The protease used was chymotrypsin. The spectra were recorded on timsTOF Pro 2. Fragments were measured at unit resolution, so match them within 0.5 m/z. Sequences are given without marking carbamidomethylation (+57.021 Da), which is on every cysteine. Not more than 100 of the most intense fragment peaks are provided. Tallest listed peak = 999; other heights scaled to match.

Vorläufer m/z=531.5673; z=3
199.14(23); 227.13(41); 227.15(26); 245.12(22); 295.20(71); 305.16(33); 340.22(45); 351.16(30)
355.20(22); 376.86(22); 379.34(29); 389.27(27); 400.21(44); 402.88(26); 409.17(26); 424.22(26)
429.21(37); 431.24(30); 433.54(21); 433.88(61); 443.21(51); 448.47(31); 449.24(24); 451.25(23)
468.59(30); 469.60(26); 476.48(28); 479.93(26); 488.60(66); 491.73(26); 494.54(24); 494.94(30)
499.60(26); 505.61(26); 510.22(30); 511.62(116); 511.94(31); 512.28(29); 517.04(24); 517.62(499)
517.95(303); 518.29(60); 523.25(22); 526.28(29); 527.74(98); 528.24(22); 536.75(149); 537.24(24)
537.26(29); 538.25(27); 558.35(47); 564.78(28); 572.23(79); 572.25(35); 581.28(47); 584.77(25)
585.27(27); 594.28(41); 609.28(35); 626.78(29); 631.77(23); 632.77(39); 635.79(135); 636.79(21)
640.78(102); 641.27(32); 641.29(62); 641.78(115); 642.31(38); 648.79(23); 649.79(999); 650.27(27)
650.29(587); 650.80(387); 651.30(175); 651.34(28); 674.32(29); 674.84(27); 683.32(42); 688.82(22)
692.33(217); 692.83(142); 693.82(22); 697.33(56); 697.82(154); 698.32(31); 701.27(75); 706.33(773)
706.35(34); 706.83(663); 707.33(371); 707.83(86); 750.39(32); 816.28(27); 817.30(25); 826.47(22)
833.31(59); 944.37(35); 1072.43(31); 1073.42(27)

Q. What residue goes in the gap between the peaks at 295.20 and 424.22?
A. The step is 129.02; glutamate (E) has residue mass 129.04 and matches it.

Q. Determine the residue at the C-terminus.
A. Y (tyrosine).

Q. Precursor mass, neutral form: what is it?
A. Multiplying (m/z − 1.00728) by 3 gives a neutral mass of 1591.680 Da.

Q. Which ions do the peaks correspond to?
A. 295.20 -> y2 | 424.22 -> y3 | 443.21 -> b4 | 511.62 -> y8++ | 527.74 -> b9-H2O++ | 536.75 -> b9++ | 572.23 -> b5 | 701.27 -> b6 | 706.33 -> b12++ | 816.28 -> b7 | 944.37 -> b8 | 1072.43 -> b9 | 1073.42 -> b9 13C

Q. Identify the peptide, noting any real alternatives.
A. HGTM(ox)EEDKQPEIY (confidence 98%)

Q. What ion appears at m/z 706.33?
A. m/z 706.33 is labelled b12++, which refers to the first 12 residues (HGTMEEDKQPEI), charge 2+.

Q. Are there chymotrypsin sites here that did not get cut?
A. Zero missed sites.